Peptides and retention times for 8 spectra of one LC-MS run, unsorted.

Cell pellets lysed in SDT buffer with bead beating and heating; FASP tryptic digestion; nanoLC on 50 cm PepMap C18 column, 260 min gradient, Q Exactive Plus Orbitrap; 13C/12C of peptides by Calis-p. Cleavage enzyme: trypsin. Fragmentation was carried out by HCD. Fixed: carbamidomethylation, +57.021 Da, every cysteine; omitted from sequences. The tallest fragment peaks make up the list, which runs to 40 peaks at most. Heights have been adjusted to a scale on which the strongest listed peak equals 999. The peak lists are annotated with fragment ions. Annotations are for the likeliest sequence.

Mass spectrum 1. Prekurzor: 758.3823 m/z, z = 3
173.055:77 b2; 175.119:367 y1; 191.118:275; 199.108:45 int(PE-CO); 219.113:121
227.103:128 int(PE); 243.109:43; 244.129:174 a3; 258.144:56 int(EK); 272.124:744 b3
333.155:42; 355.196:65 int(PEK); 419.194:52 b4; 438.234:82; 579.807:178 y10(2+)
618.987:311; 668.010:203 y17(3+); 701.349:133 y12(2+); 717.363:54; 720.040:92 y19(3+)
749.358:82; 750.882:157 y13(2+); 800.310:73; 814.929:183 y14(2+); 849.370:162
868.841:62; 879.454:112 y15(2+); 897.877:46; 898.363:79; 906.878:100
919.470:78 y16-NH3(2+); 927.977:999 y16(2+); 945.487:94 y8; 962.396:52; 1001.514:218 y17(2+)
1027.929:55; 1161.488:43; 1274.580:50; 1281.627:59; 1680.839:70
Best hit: DGVFPEKVNEGRPMVNTIDR
Confidence: confident
Retention time: 108.3 min

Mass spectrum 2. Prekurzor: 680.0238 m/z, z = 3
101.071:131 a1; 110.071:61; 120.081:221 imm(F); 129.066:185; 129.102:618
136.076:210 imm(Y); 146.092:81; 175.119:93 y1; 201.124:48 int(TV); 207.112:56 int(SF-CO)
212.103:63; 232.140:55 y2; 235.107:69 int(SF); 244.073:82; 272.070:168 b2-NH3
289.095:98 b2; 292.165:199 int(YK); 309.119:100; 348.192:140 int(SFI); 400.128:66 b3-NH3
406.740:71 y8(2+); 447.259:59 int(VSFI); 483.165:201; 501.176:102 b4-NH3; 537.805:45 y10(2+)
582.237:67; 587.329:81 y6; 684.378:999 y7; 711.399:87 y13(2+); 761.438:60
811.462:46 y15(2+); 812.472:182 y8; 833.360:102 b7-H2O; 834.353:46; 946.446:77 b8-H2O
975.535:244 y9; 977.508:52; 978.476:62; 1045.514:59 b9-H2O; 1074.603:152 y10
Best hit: QCQTVSFIVYKPGQGIGR
Confidence: confident
Retention time: 123.7 min

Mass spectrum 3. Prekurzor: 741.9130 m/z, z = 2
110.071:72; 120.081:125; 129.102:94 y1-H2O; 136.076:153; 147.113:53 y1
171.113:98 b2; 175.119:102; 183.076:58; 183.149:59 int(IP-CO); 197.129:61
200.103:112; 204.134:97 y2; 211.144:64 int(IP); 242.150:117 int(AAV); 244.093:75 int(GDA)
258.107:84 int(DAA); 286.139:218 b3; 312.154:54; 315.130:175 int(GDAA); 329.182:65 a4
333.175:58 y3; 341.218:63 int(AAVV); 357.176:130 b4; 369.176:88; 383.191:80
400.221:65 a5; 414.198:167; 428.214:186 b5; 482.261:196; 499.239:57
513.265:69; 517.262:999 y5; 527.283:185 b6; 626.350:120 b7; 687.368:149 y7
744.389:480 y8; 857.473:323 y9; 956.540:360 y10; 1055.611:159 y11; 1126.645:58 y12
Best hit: LGDAAVVLGGIPSEGK
Confidence: confident
Retention time: 139.9 min

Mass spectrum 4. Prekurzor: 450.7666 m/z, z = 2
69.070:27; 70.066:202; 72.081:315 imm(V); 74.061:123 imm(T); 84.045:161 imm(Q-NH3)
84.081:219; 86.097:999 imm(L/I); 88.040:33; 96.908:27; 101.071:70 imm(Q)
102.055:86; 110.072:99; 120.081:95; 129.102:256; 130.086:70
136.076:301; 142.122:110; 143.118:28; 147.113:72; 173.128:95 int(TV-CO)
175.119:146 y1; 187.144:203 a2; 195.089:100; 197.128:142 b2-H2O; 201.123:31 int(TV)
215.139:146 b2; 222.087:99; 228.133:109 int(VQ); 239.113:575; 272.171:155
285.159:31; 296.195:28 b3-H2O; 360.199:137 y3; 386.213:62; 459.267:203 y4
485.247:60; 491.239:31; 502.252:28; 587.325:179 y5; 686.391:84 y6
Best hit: ITVQVANR
Confidence: confident
Retention time: 62.5 min

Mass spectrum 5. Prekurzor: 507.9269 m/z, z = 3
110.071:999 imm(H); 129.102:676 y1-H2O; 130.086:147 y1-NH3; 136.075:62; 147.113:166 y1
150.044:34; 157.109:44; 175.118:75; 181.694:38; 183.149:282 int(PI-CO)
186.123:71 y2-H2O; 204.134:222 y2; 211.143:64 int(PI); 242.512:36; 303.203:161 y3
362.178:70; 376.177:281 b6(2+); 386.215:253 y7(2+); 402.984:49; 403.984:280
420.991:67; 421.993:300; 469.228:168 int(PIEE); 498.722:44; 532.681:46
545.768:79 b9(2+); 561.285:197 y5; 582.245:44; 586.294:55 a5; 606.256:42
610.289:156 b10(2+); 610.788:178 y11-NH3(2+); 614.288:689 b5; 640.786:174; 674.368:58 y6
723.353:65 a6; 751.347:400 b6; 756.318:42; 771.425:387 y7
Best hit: RQEAEHPIEEVGK
Confidence: confident
Retention time: 40.4 min

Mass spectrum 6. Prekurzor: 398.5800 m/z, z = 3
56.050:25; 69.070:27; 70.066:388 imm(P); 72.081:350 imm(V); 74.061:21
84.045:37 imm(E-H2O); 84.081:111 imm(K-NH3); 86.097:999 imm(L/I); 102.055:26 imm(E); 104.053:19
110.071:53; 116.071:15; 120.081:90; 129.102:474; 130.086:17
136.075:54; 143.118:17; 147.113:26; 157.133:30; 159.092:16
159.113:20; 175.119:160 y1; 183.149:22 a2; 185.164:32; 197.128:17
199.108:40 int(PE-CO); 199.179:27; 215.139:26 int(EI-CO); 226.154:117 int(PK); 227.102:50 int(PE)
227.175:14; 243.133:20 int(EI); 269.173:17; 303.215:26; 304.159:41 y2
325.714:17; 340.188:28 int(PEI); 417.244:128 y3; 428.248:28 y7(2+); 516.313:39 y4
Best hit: LPKPEIVIER
Confidence: confident
Retention time: 100.1 min

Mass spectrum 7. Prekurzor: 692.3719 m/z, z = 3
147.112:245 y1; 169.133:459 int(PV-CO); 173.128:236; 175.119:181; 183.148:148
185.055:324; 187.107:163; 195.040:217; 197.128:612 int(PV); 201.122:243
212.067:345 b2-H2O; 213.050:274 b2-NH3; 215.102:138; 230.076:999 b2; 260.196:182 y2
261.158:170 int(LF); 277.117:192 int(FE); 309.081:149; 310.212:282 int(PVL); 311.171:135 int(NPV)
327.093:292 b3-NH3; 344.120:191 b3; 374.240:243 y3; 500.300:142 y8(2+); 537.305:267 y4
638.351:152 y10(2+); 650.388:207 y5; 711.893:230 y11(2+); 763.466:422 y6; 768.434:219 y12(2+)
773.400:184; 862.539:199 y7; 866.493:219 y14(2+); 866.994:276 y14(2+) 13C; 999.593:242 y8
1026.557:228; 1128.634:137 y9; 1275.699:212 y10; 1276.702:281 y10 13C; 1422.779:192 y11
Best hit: DNNPVLFFEHVLLYNLK
Confidence: confident
Retention time: 240.8 min

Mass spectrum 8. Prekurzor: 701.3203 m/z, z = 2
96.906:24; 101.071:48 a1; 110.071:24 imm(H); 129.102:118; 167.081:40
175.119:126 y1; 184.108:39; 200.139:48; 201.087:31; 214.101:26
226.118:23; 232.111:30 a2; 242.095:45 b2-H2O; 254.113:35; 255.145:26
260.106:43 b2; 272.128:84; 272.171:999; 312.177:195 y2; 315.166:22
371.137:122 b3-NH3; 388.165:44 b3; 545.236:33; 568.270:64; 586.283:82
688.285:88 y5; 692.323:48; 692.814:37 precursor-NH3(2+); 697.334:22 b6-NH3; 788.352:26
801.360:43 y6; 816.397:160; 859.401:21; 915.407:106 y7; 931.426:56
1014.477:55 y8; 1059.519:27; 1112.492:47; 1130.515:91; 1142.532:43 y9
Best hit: QMQVNITCDHR
Confidence: confident
Probably co-isolated: EAAAKDPANFDPR/2 at m/z 701.34, with b2 201.087 | y2 272.171 | b6 586.283 | y7 816.397 | y8 931.426 | y9 1059.519 | b11 1130.515
Retention time: 61.5 min